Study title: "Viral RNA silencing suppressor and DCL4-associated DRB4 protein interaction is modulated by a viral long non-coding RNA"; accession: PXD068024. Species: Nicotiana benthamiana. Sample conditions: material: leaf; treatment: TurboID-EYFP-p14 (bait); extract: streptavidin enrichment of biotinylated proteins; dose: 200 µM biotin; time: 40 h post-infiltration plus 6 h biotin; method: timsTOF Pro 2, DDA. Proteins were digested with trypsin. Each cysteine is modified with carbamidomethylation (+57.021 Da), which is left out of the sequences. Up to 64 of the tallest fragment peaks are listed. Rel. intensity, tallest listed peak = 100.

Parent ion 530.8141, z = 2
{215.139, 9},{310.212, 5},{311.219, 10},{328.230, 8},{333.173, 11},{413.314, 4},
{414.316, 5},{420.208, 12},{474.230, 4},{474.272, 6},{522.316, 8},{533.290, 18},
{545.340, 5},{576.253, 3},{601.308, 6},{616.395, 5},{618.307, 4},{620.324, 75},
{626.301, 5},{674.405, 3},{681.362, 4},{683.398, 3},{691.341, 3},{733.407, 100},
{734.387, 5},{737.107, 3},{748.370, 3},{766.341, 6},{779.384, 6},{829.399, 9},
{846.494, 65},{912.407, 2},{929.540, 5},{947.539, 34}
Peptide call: LTILSISGEK
Match probability: 0.99
Runners-up: -
Calculated mass: 1059.6176 Da
Error: -3.7 ppm
Bond coverage: 7 of 9
From protein: Glycine-rich domain-containing protein 2 (LOC107793330, A0A1S4A3H8)
Protein positions: 374-383
Peak identities: 215.139 = b2+ | 310.212 = b3-H2O+ | 333.173 = y3+ | 420.208 = y4+ | 474.272 = y9++ | 533.290 = y5+ | 620.324 = y6+ | 733.407 = y7+ | 846.494 = y8+ | 929.540 = y9-H2O+ | 947.539 = y9+